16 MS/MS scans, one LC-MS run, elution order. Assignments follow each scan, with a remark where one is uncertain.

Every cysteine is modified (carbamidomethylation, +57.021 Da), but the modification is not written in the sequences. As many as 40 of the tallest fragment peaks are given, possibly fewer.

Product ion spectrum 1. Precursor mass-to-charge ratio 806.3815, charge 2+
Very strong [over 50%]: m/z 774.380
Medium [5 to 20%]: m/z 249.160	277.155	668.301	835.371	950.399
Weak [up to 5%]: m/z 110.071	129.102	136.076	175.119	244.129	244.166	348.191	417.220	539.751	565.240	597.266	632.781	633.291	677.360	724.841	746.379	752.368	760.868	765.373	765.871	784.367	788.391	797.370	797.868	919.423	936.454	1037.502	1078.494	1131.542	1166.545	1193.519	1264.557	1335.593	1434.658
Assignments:
| m/z | ion |
|---|---|
| 175.12 | y1 +R |
| 565.24 | y4 +TCE |
| 835.37 | y7 +GNV |
| 950.40 | y8 +D |
| 1078.49 | y9 +K |
| 539.75 | y9++ |
| 1193.52 | y10 +D |
| 597.27 | y10++ |
| 1264.56 | y11 +A |
| 632.78 | y11++ |
| 1335.59 | y12 +A |
| 668.30 | y12++ |
| 724.84 | y13++ +L |
| 277.16 | b2 +YL |
| 348.19 | b3 +A |
| 249.16 | a2 |
| 797.37 | parent-H2O++ |
| 797.87 | parent-NH3++ |
| 136.08 | imm. Y |
Suggested sequence: YLAADKDGNVTCER
Estimated confidence: strong, 90%
Modifications: only the fixed ones | Observed mass: 1610.748 Da

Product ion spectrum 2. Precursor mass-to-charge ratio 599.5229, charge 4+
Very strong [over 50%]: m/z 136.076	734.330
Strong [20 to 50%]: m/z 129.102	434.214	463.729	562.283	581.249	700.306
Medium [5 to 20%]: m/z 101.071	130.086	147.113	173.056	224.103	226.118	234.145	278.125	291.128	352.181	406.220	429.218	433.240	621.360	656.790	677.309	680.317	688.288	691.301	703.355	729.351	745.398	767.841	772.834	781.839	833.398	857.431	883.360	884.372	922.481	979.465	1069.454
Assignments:
| m/z | ion |
|---|---|
| 147.11 | y1 +K |
| 234.15 | y2 +S |
| 433.24 | y4 +AQ |
| 562.28 | y5 +E |
| 677.31 | y6 +D |
| 734.33 | y7 +G |
| 833.40 | y8 +V |
| 581.25 | b5 |
| 291.13 | b5++ |
| 680.32 | b6 +V |
| 884.37 | b8 +GM[Oxidation] |
| 1069.45 | b10 +GQ |
| 656.79 | b12++ +KD |
| 700.31 | b13++ +S |
| 781.84 | b14++ +Y |
| 129.10 | y1-H2O |
| 130.09 | y1-NH3 |
| 691.30 | b13-H2O++ |
| 772.83 | b14-H2O++ |
| 173.06 | internal GD |
| 101.07 | imm. Q |
| 136.08 | imm. Y |
Suggested sequence: [Formyl]-HQGVMVGM[Oxidation]GQKDSYVGDEAQSK
Estimated confidence: moderate, 80%
Close rivals: none of these [very weak, 20%]
Observed mass: 2394.062 Da

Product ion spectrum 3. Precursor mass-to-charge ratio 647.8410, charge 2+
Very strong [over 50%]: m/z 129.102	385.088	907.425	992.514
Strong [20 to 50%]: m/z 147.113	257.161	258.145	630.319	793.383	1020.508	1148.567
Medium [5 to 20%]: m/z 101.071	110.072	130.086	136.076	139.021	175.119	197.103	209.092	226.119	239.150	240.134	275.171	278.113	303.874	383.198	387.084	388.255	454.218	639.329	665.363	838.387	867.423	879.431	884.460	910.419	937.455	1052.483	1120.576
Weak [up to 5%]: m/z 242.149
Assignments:
| m/z | ion |
|---|---|
| 147.11 | y1 +K |
| 275.17 | y2 +Q |
| 388.26 | y3 +I |
| 665.36 | y5 +YN |
| 867.42 | y7 +SD |
| 630.32 | b6 |
| 793.38 | b7 +Y |
| 907.43 | b8 +N |
| 454.22 | b8++ |
| 1020.51 | b9 +I |
| 1148.57 | b10 +Q |
| 129.10 | y1-H2O |
| 130.09 | y1-NH3 |
| 257.16 | y2-H2O |
| 258.15 | y2-NH3 |
| 197.10 | b2-NH3 |
| 879.43 | a8 |
| 992.51 | a9 |
| 1120.58 | a10 |
| 639.33 | parent-NH3++ |
| 242.15 | internal IQ |
| 278.11 | internal YN |
| 101.07 | imm. Q |
| 136.08 | imm. Y |
Suggested sequence: GRTLSDYNIQK
Estimated confidence: very strong, 99%
Modifications: none | Observed mass: 1293.667 Da | Peptide ends: one end was not made by the enzyme

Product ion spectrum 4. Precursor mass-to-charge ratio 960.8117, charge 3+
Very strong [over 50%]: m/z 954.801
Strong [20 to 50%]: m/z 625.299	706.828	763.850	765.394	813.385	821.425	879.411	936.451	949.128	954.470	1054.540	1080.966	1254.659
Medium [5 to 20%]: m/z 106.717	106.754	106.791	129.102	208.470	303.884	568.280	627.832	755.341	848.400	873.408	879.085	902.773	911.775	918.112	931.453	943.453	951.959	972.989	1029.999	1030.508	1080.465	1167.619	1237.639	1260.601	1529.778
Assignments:
| m/z | ion |
|---|---|
| 1054.54 | y9 |
| 1167.62 | y10 +L |
| 1254.66 | y11 +S |
| 627.83 | y11++ |
| 1030.00 | y18++ |
| 821.43 | b7 |
| 936.45 | b8 +D |
| 568.28 | b10++ +QA |
| 625.30 | b11++ +N |
| 706.83 | b12++ +Y |
| 763.85 | b13++ +N |
| 813.39 | b14++ +V |
| 1260.60 | b22++ |
| 129.10 | y1-H2O |
| 755.34 | b13-NH3++ |
| 954.47 | parent-H2O+++ |
| 954.80 | parent-NH3+++ |
| 1030.51 | y18++ M+1 |
Suggested sequence: IRDAHLDDQANYNVSLTNHRGENVK as its M+1 isotope
Estimated confidence: strong, 90%
Modifications: none | From protein: Titin (TTN, Q8WZ42) | Observed mass: 2879.413 Da (M+1 peak)

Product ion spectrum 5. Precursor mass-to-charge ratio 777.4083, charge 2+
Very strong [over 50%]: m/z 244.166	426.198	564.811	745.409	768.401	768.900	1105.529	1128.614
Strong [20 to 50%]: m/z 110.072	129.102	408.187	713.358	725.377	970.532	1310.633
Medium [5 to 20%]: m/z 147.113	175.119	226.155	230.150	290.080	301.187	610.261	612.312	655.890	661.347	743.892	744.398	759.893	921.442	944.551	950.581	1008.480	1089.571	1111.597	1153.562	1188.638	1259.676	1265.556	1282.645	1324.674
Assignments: none
Suggested sequence: no peptide assigned
Observed mass: 1552.802 Da

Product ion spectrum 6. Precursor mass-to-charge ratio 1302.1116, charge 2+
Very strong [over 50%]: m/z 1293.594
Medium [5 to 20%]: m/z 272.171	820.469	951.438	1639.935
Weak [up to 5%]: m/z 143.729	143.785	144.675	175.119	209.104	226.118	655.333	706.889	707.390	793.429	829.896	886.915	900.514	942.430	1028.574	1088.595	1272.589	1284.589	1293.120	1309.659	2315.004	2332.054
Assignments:
| m/z | ion |
|---|---|
| 175.12 | y1 +R |
| 272.17 | y2 +P |
| 793.43 | y7 |
| 1309.66 | y12 |
| 655.33 | y12++ |
| 829.90 | y15++ +YGE |
| 886.92 | y16++ +N |
| 951.44 | y17++ +E |
| 2332.05 | b21 |
| 942.43 | y17-H2O++ |
| 2315.00 | b21-NH3 |
| 1293.59 | parent-NH3++ |
| 209.10 | internal HA |
Suggested sequence: W[Dioxidation]VVIGDENYGEGSSREHAALEPR
Estimated confidence: very weak, 35%
Close rivals: none of these [moderate, 65%]
Observed mass: 2602.209 Da

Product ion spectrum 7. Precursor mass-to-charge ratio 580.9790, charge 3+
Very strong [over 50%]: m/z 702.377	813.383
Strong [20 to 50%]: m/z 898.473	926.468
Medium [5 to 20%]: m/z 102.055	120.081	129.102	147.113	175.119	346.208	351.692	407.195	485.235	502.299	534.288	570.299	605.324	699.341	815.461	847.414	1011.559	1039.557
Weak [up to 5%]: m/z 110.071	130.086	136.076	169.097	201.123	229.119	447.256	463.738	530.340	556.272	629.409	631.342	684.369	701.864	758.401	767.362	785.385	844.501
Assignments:
| m/z | ion |
|---|---|
| 147.11 | y1 +K |
| 346.21 | y4 +GAA |
| 447.26 | y5 +T |
| 534.29 | y6 +S |
| 605.32 | y7 +A |
| 702.38 | y8 +P |
| 351.69 | y8++ |
| 815.46 | y9 +I |
| 570.30 | b6 |
| 699.34 | b7 +Q[Deamidated] |
| 813.38 | b8 +N |
| 407.20 | b8++ |
| 926.47 | b9 +I |
| 463.74 | b9++ |
| 1039.56 | b10 +I |
| 129.10 | y1-H2O |
| 130.09 | y1-NH3 |
| 201.12 | y2-NH3 |
| 684.37 | y8-H2O |
| 785.39 | a8 |
| 898.47 | a9 |
| 1011.56 | a10 |
| 169.10 | internal PA |
| 485.24 | internal PASTGA |
Suggested sequence: DGRGALQ[Deamidated]NIIPASTGAAK
Estimated confidence: strong, 95%
Modifications: deamidation on Q7 | From protein: Glyceraldehyde-3-phosphate dehydrogenase (GAPDH, P04406) | Observed mass: 1739.915 Da

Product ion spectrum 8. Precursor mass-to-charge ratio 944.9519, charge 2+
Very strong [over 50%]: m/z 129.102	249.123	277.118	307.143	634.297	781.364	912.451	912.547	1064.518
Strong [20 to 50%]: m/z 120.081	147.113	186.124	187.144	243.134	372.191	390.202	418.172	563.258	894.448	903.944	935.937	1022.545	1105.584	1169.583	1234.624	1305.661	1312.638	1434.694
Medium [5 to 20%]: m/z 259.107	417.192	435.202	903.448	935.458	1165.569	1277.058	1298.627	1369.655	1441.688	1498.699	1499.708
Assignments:
| m/z | ion |
|---|---|
| 147.11 | y1 +K |
| 307.14 | y2 +C |
| 435.20 | y3 +Q |
| 563.26 | y4 +Q |
| 634.30 | y5 +A |
| 781.36 | y6 +F |
| 894.45 | y7 +L |
| 1022.55 | y8 +K |
| 1169.58 | y9 +M[Oxidation] |
| 1298.63 | y10 +E |
| 1369.66 | y11 +A |
| 1498.70 | y12 +E |
| 277.12 | b2 +EF |
| 390.20 | b3 +I |
| 129.10 | y1-H2O |
| 417.19 | y3-H2O |
| 418.17 | y3-NH3 |
| 1105.58 | y9-CH4SO |
| 1234.62 | y10-CH4SO |
| 1305.66 | y11-CH4SO |
| 259.11 | b2-H2O |
| 372.19 | b3-H2O |
| 249.12 | a2 |
| 912.45 | parent-CH4SO++ |
| 935.94 | parent-NH3++ |
| 243.13 | internal IE |
| 120.08 | imm. F |
| 1499.71 | y12 M+1 |
Suggested sequence: EFIEAEM[Oxidation]KLFAQQCK as its M+1 isotope
Estimated confidence: very strong, 99%
Modifications: oxidation on M7 | From protein: NAD(P) transhydrogenase, mitochondrial (NNT, Q13423) | Observed mass: 1887.889 Da (M+1 peak)

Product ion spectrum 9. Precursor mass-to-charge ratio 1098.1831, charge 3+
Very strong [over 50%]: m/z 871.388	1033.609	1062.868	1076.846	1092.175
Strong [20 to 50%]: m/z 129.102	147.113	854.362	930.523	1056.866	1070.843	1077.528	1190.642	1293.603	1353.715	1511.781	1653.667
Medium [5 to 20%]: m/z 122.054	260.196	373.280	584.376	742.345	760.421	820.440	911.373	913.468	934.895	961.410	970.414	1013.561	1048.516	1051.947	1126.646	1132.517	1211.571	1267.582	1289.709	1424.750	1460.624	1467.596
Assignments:
| m/z | ion |
|---|---|
| 147.11 | y1 +K |
| 260.20 | y2 +L |
| 373.28 | y3 +L |
| 760.42 | y7 |
| 930.52 | y9 +GL |
| 1190.64 | y11 +LM[Oxidation] |
| 1353.72 | y12 +Y |
| 1424.75 | y13 +A |
| 1511.78 | y14 +S |
| 820.44 | y15++ +K |
| 913.47 | y17++ +AD |
| 1211.57 | y23++ |
| 742.35 | b6 |
| 871.39 | b7 +E |
| 1467.60 | b13 |
| 1653.67 | b15 +AD |
| 934.90 | b17++ +KS |
| 970.41 | b18++ +A |
| 1051.95 | b19++ +Y |
| 1460.62 | b27++ |
| 129.10 | y1-H2O |
| 1013.56 | y10-CH4SO |
| 1126.65 | y11-CH4SO |
| 1289.71 | y12-CH4SO |
| 1077.53 | y20-NH3++ |
| 1267.58 | y24-NH3++ |
| 854.36 | b7-NH3 |
| 961.41 | b18-H2O++ |
| 1076.85 | parent-CH4SO+++ |
| 1092.18 | parent-H2O+++ |
Suggested sequence: QREEQAEPD[Dehydrated]GTEDADKSAYLM[Oxidation]GLNSADLLK
Estimated confidence: very weak, 15%
Close rivals: QREEQAEPDGTED[Dehydrated]ADKSAYLM[Oxidation]GLNSADLLK [very weak, 15%]; QREEQAEPDGT[Dehydrated]EDADKSAYLM[Oxidation]GLNSADLLK [very weak, 10%]; none of these [weak, 60%]
Positional isomers that this scan does not fully resolve.
Observed mass: 3291.527 Da

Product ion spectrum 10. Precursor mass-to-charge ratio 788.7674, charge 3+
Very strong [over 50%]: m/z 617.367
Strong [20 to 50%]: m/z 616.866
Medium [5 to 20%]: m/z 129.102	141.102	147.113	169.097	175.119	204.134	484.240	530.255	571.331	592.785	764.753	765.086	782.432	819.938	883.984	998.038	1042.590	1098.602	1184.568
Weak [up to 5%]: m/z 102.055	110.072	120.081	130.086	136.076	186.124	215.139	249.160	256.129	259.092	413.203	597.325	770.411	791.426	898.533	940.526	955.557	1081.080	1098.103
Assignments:
| m/z | ion |
|---|---|
| 147.11 | y1 +K |
| 204.13 | y2 +G |
| 898.53 | y8 |
| 955.56 | y9 +G |
| 1042.59 | y10 +S |
| 571.33 | y11++ +V |
| 791.43 | y15++ |
| 819.94 | y16++ +G |
| 883.98 | y17++ +K |
| 940.53 | y18++ +I |
| 998.04 | y19++ +D |
| 1098.10 | y21++ +SL |
| 764.75 | y22+++ +P |
| 169.10 | b2 +AP |
| 256.13 | b3 +S |
| 484.24 | b5 +LD |
| 597.33 | b6 +I |
| 782.43 | b8 +KG |
| 129.10 | y1-H2O |
| 130.09 | y1-NH3 |
| 186.12 | y2-H2O |
| 141.10 | a2 |
| 413.20 | internal PSLD |
| 102.06 | imm. E |
| 765.09 | y22+++ M+1 |
| 1098.60 | y21++ M+1 |
Suggested sequence: APSLDIKGPEVDVSGPKLNIEGK as its M+1 isotope
Estimated confidence: very strong, 99%
Modifications: none | From protein: Neuroblast differentiation-associated protein AHNAK (AHNAK, Q09666) | Observed mass: 2363.280 Da (M+1 peak)

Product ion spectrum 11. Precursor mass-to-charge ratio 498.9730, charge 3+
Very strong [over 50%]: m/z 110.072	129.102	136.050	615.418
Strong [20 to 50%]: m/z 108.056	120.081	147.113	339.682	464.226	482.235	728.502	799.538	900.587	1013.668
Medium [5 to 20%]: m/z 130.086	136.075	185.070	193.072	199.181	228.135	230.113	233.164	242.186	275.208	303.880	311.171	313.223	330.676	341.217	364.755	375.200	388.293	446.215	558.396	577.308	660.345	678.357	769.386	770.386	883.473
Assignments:
| m/z | ion |
|---|---|
| 147.11 | y1 +K |
| 275.21 | y2 +K |
| 388.29 | y3 +L |
| 558.40 | y5 +GI |
| 615.42 | y6 +G |
| 728.50 | y7 +L |
| 364.76 | y7++ |
| 799.54 | y8 +A |
| 900.59 | y9 +T |
| 1013.67 | y10 +L |
| 482.24 | b5 |
| 129.10 | y1-H2O |
| 130.09 | y1-NH3 |
| 193.07 | b2-H2O |
| 464.23 | b5-H2O |
| 577.31 | b6-H2O |
| 678.36 | b7-H2O |
| 339.68 | b7-H2O++ |
| 375.20 | b8-H2O++ |
| 228.14 | internal LGG |
| 230.11 | internal GAT |
| 242.19 | internal LK |
| 341.22 | internal LGGI |
| 110.07 | imm. H |
Suggested sequence: H[Oxidation]GATVLTALGGILKK
Estimated confidence: moderate, 70%
Close rivals: none of these [very weak, 30%]
Observed mass: 1493.897 Da

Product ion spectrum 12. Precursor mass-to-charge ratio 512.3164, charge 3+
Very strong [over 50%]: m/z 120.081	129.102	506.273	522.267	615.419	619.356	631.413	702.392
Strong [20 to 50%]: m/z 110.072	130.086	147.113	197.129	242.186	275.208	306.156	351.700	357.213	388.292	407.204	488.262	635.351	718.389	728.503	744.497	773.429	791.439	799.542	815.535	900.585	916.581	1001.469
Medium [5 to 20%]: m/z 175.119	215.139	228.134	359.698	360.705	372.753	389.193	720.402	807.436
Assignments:
| m/z | ion |
|---|---|
| 147.11 | y1 +K |
| 275.21 | y2 +K |
| 388.29 | y3 +L |
| 615.42 | y6 +GGI |
| 728.50 | y7 +L |
| 799.54 | y8 +A |
| 900.59 | y9 +T |
| 522.27 | b5 |
| 635.35 | b6 +L |
| 807.44 | b8 +TA |
| 129.10 | y1-H2O |
| 130.09 | y1-NH3 |
| 718.39 | b7-H2O |
| 359.70 | b7-H2O++ |
| 228.13 | internal LGG |
| 357.21 | internal GTVV |
| 110.07 | imm. H |
Suggested sequence: [Formyl]-HGTVVLTALGGILKK
Estimated confidence: weak, 50%
Close rivals: HGT[Formyl]VVLTALGGILKK [very weak, 5%]; none of these [weak, 45%]
Positional isomers that this scan does not fully resolve.
Observed mass: 1533.927 Da

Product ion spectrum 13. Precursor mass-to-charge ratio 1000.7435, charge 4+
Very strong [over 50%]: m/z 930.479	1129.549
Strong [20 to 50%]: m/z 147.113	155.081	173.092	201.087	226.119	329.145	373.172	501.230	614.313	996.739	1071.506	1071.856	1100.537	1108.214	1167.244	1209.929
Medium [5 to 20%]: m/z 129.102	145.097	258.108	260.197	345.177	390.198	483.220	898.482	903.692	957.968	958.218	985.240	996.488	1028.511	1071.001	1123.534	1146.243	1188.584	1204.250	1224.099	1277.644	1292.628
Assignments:
| m/z | ion |
|---|---|
| 147.11 | y1 +K |
| 260.20 | y2 +I |
| 930.48 | y16++ |
| 1188.58 | y20++ |
| 1224.10 | y21++ +A |
| 1292.63 | y22++ +H |
| 1028.51 | y27+++ |
| 173.09 | b2 +AT |
| 373.17 | b4 +AE |
| 501.23 | b5 +Q |
| 614.31 | b6 +I |
| 129.10 | y1-H2O |
| 898.48 | y16-CH4SO++ |
| 1123.53 | y19-NH3++ |
| 155.08 | b2-H2O |
| 226.12 | b3-H2O |
| 483.22 | b5-H2O |
| 145.10 | a2 |
| 345.18 | a4 |
| 201.09 | internal AE |
| 258.11 | internal EQ |
| 329.15 | internal AEQ |
Suggested sequence: ATAEQISSQTGNKVHAIQCDVRDPDM[Oxidation]VQNTVSELIK as its M+1 isotope
Estimated confidence: weak, 40%
Close rivals: ATAEQISSQTGN[Deamidated]KVHAIQCDVRDPDM[Oxidation]VQNTVSELIK [very weak, 30%]; ATAEQISSQ[Deamidated]TGNKVHAIQCDVRDPDM[Oxidation]VQNTVSELIK [very weak, 15%]; none of these [very weak, 15%]
From protein: 2,4-dienoyl-CoA reductase [(3E)-enoyl-CoA-producing], mitochondrial (DECR1, Q16698) | Observed mass: 3998.945 Da (M+1 peak)

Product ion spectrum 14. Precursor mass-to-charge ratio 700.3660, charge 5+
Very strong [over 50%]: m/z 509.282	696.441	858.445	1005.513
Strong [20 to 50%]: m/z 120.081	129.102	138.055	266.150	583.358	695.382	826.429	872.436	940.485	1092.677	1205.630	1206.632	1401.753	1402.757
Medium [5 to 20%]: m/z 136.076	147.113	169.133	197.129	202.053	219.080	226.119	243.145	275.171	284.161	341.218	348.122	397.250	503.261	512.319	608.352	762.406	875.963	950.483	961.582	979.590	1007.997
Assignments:
| m/z | ion |
|---|---|
| 147.11 | y1 +K |
| 872.44 | y15++ |
| 950.48 | y17++ +GV |
| 1008.00 | y18++ +D |
| 129.10 | y1-H2O |
| 243.15 | a3 |
Suggested sequence: AAQSQLSQGDLVVAIDGVNTDTMTHLEAQNKIK as its M+2 isotope
Estimated confidence: weak, 60%
Close rivals: none of these [weak, 40%]
Observed mass: 3496.794 Da (M+2 peak)

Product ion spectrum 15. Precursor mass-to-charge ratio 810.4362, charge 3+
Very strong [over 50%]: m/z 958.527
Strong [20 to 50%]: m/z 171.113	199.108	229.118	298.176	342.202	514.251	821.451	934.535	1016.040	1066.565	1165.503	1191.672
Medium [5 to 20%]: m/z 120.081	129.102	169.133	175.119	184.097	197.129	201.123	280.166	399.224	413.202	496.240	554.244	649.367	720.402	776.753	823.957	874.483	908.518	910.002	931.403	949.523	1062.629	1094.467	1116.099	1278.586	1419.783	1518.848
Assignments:
| m/z | ion |
|---|---|
| 175.12 | y1 +R |
| 649.37 | y5 |
| 720.40 | y6 +A |
| 821.45 | y7 +T |
| 934.54 | y8 +I |
| 1062.63 | y9 +K |
| 1191.67 | y10 +E |
| 1419.78 | y11 +K[Succinyl] |
| 1518.85 | y12 +V |
| 823.96 | y14++ +GA |
| 874.48 | y15++ +T |
| 910.00 | y16++ +A |
| 958.53 | y17++ +P |
| 1016.04 | y18++ +D |
| 1066.57 | y19++ +T |
| 1116.10 | y20++ +V |
| 776.75 | y21+++ +P |
| 199.11 | b2 +TP |
| 298.18 | b3 +V |
| 399.22 | b4 +T |
| 514.25 | b5 +D |
| 949.52 | y17-H2O++ |
| 280.17 | b3-H2O |
| 496.24 | b5-H2O |
| 171.11 | a2 |
| 169.13 | internal PV-CO |
| 197.13 | internal PV |
| 201.12 | internal VT |
| 229.12 | internal VE |
| 413.20 | internal PVTD |
| 120.08 | imm. F |
Suggested sequence: TPVTDPATGAVK[Succinyl]EKITAFVVER
Estimated confidence: strong, 90%
Modifications: succinylation on K12 | From protein: Very long-chain specific acyl-CoA dehydrogenase, mitochondrial (ACADVL, P49748) | Observed mass: 2428.287 Da

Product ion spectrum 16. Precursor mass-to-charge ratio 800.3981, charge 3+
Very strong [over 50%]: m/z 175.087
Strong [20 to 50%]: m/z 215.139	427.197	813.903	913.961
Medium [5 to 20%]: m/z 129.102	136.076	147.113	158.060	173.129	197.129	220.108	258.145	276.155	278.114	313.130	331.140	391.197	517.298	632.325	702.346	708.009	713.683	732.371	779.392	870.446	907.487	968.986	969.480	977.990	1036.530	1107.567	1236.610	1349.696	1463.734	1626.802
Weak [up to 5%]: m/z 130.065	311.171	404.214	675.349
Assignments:
| m/z | ion |
|---|---|
| 147.11 | y1 +K |
| 276.16 | y2 +E |
| 404.21 | y3 +Q |
| 517.30 | y4 +L |
| 632.33 | y5 +D |
| 779.39 | y6 +F |
| 907.49 | y7 +K |
| 1036.53 | y8 +E |
| 1107.57 | y9 +A |
| 1236.61 | y10 +E |
| 1349.70 | y11 +L |
| 675.35 | y11++ |
| 1463.73 | y12 +N |
| 732.37 | y12++ |
| 1626.80 | y13 +Y |
| 813.90 | y13++ |
| 870.45 | y14++ +I |
| 913.96 | y15++ +S |
| 977.99 | y16++ +Q |
| 129.10 | y1-H2O |
| 258.15 | y2-H2O |
| 968.99 | y16-H2O++ |
| 969.48 | y16-NH3++ |
| 427.20 | b3-H2O |
| 215.14 | a2 |
| 278.11 | internal YN |
| 331.14 | internal W[Oxidation]Q |
| 391.20 | internal IYN |
| 136.08 | imm. Y |
Suggested sequence: ELW[Oxidation]QSIYNLEAEKFDLQEK
Estimated confidence: moderate, 70%
Close rivals: none of these [very weak, 30%]
Observed mass: 2398.172 Da

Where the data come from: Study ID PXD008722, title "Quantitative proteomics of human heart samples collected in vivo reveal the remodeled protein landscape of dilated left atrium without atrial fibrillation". The biological material was derived from Homo sapiens. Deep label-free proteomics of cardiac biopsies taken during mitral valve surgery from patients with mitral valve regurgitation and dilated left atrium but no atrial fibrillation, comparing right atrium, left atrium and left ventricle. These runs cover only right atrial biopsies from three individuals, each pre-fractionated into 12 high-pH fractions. Sample details: material: right atrium biopsy; clinical group: mitral valve regurgitation; fraction: 7. Digested with trypsin. The instrument in this experiment was Q Exactive; ions were fragmented by HCD.